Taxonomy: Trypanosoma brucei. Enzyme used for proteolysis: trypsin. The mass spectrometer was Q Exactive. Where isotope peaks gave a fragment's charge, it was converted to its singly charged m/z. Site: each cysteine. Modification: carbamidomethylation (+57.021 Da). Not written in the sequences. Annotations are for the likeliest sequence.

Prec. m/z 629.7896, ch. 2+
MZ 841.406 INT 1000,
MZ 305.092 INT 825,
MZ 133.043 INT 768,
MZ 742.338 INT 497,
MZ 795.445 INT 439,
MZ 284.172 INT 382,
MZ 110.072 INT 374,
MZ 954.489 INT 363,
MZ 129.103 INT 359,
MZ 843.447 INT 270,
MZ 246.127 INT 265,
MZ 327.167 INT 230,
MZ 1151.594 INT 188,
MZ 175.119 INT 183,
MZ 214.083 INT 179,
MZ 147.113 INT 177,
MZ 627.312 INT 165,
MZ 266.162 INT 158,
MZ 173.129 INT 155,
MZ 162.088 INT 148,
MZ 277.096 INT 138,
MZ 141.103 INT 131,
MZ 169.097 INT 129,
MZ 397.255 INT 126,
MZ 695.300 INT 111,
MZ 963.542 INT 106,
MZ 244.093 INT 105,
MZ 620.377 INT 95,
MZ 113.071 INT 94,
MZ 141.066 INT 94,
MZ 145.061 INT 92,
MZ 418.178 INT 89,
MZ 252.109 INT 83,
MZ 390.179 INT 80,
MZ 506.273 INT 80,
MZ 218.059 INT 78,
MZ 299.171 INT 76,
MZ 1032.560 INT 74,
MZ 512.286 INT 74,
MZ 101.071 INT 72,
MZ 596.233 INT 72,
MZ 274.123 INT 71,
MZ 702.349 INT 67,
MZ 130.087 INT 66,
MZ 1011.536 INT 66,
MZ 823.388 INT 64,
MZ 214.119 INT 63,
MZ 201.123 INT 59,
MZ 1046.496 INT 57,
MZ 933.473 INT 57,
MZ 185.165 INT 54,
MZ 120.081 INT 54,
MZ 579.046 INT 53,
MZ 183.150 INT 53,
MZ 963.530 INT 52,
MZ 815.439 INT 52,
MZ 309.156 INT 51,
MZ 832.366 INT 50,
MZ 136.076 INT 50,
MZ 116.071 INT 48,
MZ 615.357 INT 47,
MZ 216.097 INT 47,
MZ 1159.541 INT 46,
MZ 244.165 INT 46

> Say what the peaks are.
  841.406 y7
  305.092 b3
  133.043 C(cam) immonium
  742.338 y6
  284.172 y2
  110.072 H immonium
  954.489 y8
  129.103 y1-H2O
  246.127 int. CI-CO
  147.113 y1
  627.312 y5
  266.162 y2-H2O
  277.096 a3
  397.255 y3
  145.061 b2
  418.178 b4
  390.179 a4
  218.059 int. GC
  512.286 y4
  274.123 int. CI
  130.087 y1-NH3
  823.388 y7-H2O

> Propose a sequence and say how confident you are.
SGCIVDDDIHK
Certainty: high, 99%
Runners-up: none

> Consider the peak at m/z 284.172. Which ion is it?
What appears at m/z 284.172 is y2, namely the last 2 residues (HK), charge 1+.

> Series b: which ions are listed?
b2, b3 and b4.

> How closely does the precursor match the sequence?
Against the calculated m/z of 629.7903, the error is -1.0 ppm.

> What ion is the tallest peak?
The annotation at m/z 841.406 is y7, which stands for the last 7 residues (VDDDIHK), charge 1+.